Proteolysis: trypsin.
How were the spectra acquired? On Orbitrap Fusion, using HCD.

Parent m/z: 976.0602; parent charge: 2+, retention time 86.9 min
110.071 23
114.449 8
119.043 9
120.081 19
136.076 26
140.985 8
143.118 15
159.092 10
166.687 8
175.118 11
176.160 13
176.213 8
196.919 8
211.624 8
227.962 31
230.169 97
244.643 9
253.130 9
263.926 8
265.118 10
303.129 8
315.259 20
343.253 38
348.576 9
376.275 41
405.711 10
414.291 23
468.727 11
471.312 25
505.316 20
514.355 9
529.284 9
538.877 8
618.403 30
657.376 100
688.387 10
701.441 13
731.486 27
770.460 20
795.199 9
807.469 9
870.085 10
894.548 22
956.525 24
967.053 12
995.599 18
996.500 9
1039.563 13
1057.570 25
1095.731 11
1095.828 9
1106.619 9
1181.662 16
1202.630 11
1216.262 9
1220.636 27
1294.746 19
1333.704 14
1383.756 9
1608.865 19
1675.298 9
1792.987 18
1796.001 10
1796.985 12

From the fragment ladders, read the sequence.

Converting the precursor at m/z 976.0602 (2+) to neutral mass gives 1950.106 Da.

y series, reading in from the C-terminus, initial value water plus a proton (19.018):
y1 376.275: +357.257 = K(+229.16)
y2 505.316: +129.041 = E
y3 618.403: +113.087 = L/I
y4 731.486: +113.083 = L/I
y5 894.548: +163.062 = Y
y6 995.599: +101.051 = T
y7 1181.662: +186.063 = E(+57.02)
y8 1294.746: +113.084 = L/I
y(n) 1608.865: +314.119 = a gap consistent with Q + W
Going from the last y ion to the whole peptide (MH+): 342.25 = L/I with the terminal +229.16

The b ladder begins at 1.007 (a proton) and is read from the N-terminus:
b1 343.253: +342.246 = L/I with the terminal +229.16
b2 414.291: +71.038 = A
b3 471.312: +57.021 = G
b(n) 657.376: +186.064 = a gap consistent with W, or A + D, or E + G
b(n) 770.460: +113.084 = L/I
b(n) 956.525: +186.065 = E(+57.02)
b(n) 1057.570: +101.045 = T
b(n) 1220.636: +163.066 = Y

Combined: [TMT6plex]-LAG(186.064 Da)LE[Carbamidomethyl]TYLLEK[TMT6plex]. These steps give only the mass of each gap. Each L may be isoleucine.

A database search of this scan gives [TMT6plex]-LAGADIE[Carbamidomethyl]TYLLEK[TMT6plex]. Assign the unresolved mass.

186.064: AD, 186.064 by calculation
Its calculated mass is 1950.108 Da, and the precursor gives 1950.106.

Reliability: 0.90
Identified fragments: 376.275: y(1) | 505.316: y(2) | 618.403: y(3) | 731.486: y(4) | 894.548: y(5) | 995.599: y(6) | 1181.662: y(7) | 1294.746: y(8) | 1608.865: y(12) | 343.253: b(1) | 414.291: b(2) | 471.312: b(3) | 657.376: b(5) | 770.460: b(6) | 956.525: b(7) | 1057.570: b(8) | 1220.636: b(9) | 1039.563: b(8)-H2O | 1202.630: b(9)-H2O | 315.259: a(1) | 967.053: precursor-H2O 2+ | 265.118: int(TY) | 136.076: Y immonium | 230.169: cleaved tag